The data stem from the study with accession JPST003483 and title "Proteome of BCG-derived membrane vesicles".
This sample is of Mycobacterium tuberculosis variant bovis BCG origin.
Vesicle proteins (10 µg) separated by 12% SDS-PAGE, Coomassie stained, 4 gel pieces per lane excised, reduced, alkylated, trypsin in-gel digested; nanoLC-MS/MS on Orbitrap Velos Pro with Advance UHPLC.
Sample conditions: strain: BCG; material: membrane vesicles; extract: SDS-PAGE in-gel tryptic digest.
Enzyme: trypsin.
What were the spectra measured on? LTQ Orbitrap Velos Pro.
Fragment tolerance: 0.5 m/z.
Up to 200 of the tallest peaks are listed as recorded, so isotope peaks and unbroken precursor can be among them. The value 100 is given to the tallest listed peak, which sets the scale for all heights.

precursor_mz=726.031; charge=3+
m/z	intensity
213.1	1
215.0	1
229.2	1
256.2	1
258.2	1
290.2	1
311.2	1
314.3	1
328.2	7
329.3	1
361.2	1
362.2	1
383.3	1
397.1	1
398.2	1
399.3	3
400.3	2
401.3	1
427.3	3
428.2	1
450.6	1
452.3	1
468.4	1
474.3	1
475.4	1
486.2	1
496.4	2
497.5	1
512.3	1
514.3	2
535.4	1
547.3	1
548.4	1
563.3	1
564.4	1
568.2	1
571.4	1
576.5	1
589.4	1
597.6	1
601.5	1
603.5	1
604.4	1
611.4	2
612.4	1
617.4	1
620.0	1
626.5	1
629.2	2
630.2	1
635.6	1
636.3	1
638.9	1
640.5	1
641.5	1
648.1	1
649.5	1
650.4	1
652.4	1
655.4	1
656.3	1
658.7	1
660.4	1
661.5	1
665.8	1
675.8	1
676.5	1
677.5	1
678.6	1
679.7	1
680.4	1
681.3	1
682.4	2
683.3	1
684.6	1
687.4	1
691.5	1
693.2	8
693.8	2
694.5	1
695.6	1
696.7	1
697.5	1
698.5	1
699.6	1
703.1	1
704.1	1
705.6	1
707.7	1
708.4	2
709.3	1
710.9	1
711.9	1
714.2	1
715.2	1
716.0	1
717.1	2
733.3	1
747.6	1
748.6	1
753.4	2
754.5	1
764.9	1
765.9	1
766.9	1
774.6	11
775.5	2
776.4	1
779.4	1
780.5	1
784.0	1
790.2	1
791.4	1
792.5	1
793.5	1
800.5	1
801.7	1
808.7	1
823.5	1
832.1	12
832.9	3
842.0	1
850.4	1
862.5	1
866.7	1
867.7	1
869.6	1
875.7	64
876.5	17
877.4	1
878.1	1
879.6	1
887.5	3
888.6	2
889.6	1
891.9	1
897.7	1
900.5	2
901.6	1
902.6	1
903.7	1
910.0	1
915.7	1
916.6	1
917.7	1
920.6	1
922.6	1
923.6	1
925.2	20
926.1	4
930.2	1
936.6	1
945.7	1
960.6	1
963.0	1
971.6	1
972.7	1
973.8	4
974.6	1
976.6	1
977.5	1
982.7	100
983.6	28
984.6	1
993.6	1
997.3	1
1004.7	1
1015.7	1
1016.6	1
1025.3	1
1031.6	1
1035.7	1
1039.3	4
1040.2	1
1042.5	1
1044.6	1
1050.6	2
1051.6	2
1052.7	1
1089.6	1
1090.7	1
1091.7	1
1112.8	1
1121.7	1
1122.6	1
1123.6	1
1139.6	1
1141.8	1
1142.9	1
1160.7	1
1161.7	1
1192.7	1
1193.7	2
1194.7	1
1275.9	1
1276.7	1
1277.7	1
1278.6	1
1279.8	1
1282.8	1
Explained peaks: y18 2+ 982.7, y16 2+ 875.7, y17 2+ 925.2, y15 2+ or b16-H2O 2+ 832.1, y14 2+ or b15-H2O 2+ 774.6, y13 2+ or y19 3+ 693.2, b3 328.2, y19 2+ 1039.3, a4 399.3, b4 427.3, y6 682.4, y6 iso1 683.3, b4 iso1 428.2
Best match: VLDVSDYQDVAAFAADIHAR
P(correct): 99%
Other candidates: none
Mods: none; Intensity explained: 56%; Observed mass: 2175.071 Da